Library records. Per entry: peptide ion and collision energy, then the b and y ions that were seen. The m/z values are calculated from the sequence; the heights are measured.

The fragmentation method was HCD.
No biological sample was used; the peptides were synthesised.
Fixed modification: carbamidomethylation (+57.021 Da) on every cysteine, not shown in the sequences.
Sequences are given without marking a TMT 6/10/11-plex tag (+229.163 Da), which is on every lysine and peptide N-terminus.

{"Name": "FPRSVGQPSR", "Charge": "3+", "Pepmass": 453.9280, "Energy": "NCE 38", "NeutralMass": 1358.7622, "mzs": [175.12,180.11,244.13,262.15,315.70,322.18,359.20,377.24,408.75,437.26,443.75,474.29,492.27,501.29,544.28,549.82,593.33,643.35,730.38,873.51,1001.57], "intensities": [79.0,8.0,1.0,7.0,41.0,1.0,69.0,74.0,7.0,36.0,2.0,3.0,46.0,100.0,73.0,8.0,29.0,16.0,23.0,2.0,3.0], "annotation": ["y1","y3++","y4++","y2","b3++","y6++","y3","b1","b5++","b6++","y8++","b2","y9++","b7++","y5","b8++","b9++","y6","y7","b6","b7"]}

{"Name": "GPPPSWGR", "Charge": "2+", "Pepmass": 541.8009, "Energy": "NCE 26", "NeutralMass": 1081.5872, "mzs": [175.12,232.14,287.19,350.18,384.24,398.71,418.22,602.30,665.38,699.36,796.41,851.46,908.48], "intensities": [56.0,7.0,92.0,6.0,17.0,21.0,10.0,8.0,63.0,12.0,100.0,39.0,39.0], "annotation": ["y1","y2","b1","y6++","b2","y7++","y3","y5","b5","y6","y7","b6","b7"]}

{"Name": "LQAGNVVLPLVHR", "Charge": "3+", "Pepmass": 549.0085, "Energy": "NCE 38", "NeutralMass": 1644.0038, "mzs": [175.12,311.20,312.18,343.25,367.74,411.25,471.31,524.33,542.35,599.37,621.38,713.41,734.47,812.48,833.54,911.55,932.60,1024.64], "intensities": [18.0,20.0,7.0,6.0,2.0,14.0,21.0,12.0,15.0,18.0,100.0,91.0,34.0,47.0,18.0,16.0,2.0,2.0], "annotation": ["y1","y5++","y2","b1","y6++","y3","b2","y4","b3","b4","y5","b5","y6","b6","y7","b7","y8","b8"]}

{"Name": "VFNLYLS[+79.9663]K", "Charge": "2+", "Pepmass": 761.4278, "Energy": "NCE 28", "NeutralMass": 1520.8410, "mzs": [329.24,376.28,476.31,543.27,590.35,703.43,819.42,866.50,932.51,979.58,1193.62], "intensities": [47.0,42.0,15.0,7.0,18.0,100.0,4.0,17.0,2.0,9.0,4.0], "annotation": ["b1","y1","b2","y2","b3","b4","y4","b5","y5","b6","y7"]}

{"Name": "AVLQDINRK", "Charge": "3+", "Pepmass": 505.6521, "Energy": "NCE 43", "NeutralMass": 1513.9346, "mzs": [266.69,301.21,323.71,376.28,380.26,400.28,513.36,532.38,607.87,641.42,756.45,759.50,874.53,983.57,1002.59,1115.67], "intensities": [3.0,85.0,2.0,44.0,25.0,100.0,48.0,3.0,5.0,12.0,43.0,6.0,3.0,3.0,12.0,4.0], "annotation": ["y2++","b1","y3++","y1","y4++","b2","b3","y2","y8++","b4","b5","y4","y5","b7","y6","y7"]}